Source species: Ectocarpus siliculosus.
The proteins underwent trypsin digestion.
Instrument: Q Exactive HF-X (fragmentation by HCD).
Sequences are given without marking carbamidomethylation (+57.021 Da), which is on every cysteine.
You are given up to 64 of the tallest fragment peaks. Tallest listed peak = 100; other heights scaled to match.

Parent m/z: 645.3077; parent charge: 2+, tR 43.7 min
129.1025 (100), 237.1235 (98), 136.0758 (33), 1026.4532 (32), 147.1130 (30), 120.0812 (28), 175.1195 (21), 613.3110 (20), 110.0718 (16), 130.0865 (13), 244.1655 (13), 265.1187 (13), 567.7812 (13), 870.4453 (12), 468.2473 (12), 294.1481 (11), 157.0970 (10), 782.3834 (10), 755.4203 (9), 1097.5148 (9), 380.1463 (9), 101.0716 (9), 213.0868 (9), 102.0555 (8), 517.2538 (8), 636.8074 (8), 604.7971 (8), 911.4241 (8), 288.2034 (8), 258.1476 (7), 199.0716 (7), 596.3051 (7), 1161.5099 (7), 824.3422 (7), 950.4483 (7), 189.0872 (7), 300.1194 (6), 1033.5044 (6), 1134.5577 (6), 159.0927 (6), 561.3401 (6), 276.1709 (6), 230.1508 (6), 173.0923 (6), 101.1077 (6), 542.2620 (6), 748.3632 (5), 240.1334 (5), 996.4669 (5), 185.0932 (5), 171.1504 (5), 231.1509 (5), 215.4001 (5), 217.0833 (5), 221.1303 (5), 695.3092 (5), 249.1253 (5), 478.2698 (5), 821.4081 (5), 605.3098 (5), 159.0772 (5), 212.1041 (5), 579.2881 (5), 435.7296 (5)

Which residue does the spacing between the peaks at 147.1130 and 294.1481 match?
Difference 147.0351, in line with methionine (M) with oxidation (residue mass 147.0354).

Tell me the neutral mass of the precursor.
M = (m/z − 1.00728) × 2 = 1288.601 Da.

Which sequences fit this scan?
1) KFEDIDTFM[+15.9949]K [99%]

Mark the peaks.
y1+ = 147.1130 | y2+ = 294.1481 | y4+ = 542.2620 | y9+ = 1161.5099 | b2+ = 276.1709 | b8+ = 996.4669 | y1-H2O+ = 129.1025 | y1-NH3+ = 130.0865 | y2-CH4SO+ = 230.1508 | y7-CH4SO+ = 821.4081 | y8-CH4SO+ = 950.4483 | y9-CH4SO+ = 1097.5148 | a1+ = 101.1077 | p-CH4SO++ = 613.3110 | immonium E = 102.0555 | immonium F = 120.0812
Probable second peptide in the scan: TYDEWQGTYK, charge 2, m/z 645.79; its peaks: b2+ = 265.1187 | b3+ = 380.1463 | y4+ = 468.2473 | y5+ = 596.3051 | y6+ = 782.3834 | y7+ = 911.4241 | y8+ = 1026.4532